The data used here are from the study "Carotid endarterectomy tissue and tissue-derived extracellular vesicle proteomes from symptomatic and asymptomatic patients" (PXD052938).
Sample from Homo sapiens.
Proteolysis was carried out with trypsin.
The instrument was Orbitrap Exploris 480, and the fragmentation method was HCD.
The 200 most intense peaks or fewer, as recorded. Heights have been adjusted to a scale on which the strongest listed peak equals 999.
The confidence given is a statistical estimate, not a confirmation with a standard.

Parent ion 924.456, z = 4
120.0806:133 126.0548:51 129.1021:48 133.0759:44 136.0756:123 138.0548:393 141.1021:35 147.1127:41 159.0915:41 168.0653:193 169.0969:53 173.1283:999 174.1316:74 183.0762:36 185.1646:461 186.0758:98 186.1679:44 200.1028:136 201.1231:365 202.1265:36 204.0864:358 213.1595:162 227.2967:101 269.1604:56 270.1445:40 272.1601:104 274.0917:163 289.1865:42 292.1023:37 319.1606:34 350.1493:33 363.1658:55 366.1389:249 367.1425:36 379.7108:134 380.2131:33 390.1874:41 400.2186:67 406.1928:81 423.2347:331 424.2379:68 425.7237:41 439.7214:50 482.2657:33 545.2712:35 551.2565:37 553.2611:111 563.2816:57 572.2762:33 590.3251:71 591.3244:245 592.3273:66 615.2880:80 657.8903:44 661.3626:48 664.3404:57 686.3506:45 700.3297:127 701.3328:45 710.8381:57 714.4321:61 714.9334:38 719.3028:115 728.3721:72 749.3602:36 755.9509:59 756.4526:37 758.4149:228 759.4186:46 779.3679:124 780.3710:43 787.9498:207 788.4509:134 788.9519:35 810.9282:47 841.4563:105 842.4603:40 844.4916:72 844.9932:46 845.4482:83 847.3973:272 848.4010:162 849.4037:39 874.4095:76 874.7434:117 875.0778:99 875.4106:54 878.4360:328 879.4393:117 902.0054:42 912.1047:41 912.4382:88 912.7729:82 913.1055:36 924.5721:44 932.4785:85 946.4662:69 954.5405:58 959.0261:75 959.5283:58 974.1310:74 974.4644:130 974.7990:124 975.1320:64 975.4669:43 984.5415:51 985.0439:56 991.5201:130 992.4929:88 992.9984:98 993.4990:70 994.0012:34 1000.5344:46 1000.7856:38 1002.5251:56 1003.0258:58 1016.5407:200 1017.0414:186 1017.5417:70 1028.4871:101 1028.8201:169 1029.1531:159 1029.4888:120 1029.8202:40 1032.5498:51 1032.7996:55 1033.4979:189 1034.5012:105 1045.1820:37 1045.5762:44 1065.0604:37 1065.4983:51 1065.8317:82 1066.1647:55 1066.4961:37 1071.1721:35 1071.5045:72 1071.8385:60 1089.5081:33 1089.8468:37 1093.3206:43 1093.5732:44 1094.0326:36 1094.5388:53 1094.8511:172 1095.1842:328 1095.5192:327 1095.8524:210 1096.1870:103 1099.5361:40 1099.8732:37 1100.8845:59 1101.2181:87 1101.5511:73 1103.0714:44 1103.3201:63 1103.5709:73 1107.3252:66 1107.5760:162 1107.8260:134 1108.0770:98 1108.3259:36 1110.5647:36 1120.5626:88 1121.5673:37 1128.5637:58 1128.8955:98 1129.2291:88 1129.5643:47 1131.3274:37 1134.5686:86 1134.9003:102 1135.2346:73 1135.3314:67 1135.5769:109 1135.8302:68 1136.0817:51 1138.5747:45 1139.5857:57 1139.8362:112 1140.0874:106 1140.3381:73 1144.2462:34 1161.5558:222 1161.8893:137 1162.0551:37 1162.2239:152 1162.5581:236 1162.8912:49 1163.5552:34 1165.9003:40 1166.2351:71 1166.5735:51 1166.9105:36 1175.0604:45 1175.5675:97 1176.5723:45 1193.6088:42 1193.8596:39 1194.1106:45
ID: not identified